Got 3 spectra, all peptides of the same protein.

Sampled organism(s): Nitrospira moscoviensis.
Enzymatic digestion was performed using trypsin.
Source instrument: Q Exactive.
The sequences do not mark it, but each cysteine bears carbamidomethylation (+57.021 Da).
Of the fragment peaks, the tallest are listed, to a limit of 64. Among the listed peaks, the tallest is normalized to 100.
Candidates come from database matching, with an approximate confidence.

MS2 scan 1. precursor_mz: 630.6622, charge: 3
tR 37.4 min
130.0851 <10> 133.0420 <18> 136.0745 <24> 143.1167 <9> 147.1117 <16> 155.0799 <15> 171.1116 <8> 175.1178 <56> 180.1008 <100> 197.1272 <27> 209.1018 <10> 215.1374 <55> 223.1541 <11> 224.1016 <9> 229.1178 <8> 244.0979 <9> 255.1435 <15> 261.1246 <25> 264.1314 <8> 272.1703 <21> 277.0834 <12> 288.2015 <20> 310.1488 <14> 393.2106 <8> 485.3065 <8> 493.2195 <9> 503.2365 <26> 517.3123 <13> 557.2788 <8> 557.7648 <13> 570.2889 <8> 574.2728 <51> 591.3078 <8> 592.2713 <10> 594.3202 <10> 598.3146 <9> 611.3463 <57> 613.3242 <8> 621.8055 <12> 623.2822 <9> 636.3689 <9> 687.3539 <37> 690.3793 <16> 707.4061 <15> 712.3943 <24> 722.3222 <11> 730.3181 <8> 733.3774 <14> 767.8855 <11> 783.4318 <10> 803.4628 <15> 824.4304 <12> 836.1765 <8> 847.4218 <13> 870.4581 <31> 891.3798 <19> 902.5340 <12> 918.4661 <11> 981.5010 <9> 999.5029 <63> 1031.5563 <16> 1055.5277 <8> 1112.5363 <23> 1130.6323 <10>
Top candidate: EIITAHIGHANSETLQR
Estimated confidence: 99%
Marked peaks: 175.1178 y1, 215.1374 a2, 310.1488 internal TAH, 517.3123 y4, 613.3242 y11^2+, 687.3539 b13^2+, 733.3774 y6, 767.8855 y14^2+, 824.4304 y15^2+, 847.4218 y7, 918.4661 y8, 1055.5277 y9, 1112.5363 y10

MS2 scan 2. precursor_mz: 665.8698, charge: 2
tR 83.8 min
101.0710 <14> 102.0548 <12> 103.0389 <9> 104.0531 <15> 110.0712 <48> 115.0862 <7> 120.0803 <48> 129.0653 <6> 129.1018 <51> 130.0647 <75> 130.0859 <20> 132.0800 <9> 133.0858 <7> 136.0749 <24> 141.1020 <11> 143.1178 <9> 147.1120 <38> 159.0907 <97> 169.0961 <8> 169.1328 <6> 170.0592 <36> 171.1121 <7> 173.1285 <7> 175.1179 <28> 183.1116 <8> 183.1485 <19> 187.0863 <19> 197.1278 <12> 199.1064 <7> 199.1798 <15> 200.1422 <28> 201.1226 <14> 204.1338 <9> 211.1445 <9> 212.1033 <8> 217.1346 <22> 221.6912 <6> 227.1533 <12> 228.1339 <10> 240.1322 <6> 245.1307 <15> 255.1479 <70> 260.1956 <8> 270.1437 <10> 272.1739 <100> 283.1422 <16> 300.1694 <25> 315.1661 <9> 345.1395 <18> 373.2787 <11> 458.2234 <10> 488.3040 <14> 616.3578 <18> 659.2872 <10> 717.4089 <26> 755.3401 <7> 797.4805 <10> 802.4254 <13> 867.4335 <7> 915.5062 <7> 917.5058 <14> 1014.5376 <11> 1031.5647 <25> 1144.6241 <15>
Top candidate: WLNSLTQDLLK
Estimated confidence: 99%
Marked peaks: 101.0710 imm Q, 129.1018 y1-H2O, 130.0859 y1-NH3, 147.1120 y1, 159.0907 imm W, 260.1956 y2, 272.1739 a2, 300.1694 b2, 315.1661 internal LNS, 345.1395 internal TQD, 373.2787 y3, 458.2234 internal LTQD, 488.3040 y4, 616.3578 y5, 717.4089 y6, 1014.5376 y9-NH3, 1031.5647 y9

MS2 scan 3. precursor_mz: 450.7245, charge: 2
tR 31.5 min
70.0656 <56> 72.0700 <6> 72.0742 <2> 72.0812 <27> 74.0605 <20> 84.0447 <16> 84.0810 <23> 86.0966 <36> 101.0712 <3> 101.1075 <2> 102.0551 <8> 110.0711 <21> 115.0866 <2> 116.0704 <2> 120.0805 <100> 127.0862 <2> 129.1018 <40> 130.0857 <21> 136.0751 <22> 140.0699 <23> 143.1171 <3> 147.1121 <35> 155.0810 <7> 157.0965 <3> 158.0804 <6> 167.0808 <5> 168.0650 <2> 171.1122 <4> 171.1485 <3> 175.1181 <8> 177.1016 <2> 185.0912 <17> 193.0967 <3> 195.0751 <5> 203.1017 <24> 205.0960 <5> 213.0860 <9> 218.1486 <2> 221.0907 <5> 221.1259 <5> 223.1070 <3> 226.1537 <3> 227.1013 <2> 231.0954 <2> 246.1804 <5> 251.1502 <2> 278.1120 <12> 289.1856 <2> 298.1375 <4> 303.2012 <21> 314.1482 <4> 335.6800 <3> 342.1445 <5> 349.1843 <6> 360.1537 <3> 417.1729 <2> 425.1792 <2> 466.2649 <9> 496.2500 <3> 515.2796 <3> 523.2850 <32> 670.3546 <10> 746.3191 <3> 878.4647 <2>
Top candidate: ETFGYGVK
Estimated confidence: 99%
Marked peaks: 72.0812 imm V, 74.0605 imm T, 84.0447 imm E-H2O, 84.0810 imm K-NH3, 101.1075 imm K, 102.0551 a1, 120.0805 imm F, 129.1018 y1-H2O, 130.0857 y1-NH3, 136.0751 imm Y, 147.1121 y1, 157.0965 internal GV, 177.1016 internal FG-CO, 193.0967 internal GY-CO, 203.1017 a2, 205.0960 internal FG, 213.0860 b2-H2O, 221.0907 internal GY, 231.0954 b2, 246.1804 y2, 278.1120 internal GYG, 303.2012 y3, 335.6800 y6^2+, 360.1537 b3-H2O, 417.1729 b4-H2O, 425.1792 internal FGYG, 466.2649 y4, 523.2850 y5, 670.3546 y6

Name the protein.
DUF3422 domain-containing protein (NITMOv2_3590, A0A0K2GH96).

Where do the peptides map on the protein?
ETFGYGVK (75-82), EIITAHIGHANSETLQR (247-263), WLNSLTQDLLK (264-274).

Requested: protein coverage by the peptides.
Residues covered: 36; residues in the protein: 455; coverage: 8%.